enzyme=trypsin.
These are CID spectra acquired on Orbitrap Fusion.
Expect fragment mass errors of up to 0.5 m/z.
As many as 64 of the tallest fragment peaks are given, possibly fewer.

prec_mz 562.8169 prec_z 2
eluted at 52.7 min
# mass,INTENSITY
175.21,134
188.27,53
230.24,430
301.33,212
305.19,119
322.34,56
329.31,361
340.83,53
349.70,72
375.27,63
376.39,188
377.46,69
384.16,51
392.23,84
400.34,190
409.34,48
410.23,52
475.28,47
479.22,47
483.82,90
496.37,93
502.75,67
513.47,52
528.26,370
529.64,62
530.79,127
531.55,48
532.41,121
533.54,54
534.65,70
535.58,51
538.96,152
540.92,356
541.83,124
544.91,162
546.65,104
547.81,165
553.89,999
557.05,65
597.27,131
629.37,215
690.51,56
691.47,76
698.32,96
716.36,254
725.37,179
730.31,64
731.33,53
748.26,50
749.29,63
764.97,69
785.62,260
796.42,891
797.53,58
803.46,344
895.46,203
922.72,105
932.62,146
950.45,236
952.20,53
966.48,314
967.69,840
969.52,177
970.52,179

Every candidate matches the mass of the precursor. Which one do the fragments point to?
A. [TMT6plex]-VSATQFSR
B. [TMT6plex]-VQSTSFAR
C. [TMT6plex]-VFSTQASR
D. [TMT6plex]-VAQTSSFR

[TMT6plex]-VAQTSSFR, candidate D. Matched fragment ions of the b and y series: 6 for A, 4 for B, 4 for C and 14 for D.

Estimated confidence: 99%
Assigned peaks: y1 (175.21); y2 (322.34); y3 (409.34); y4 (496.37); y5 (597.27); y6 (725.37); y7 (796.42); b1 (329.31); b2 (400.34); b3 (528.26); b4 (629.37); b5 (716.36); b6 (803.46); b7 (950.45); y2-NH3 (305.19); y3-NH3 (392.23); y4-NH3 (479.22); b5-H2O (698.32); b7-H2O (932.62); a1 (301.33); p-H2O^2+ (553.89); y7 13C (797.53)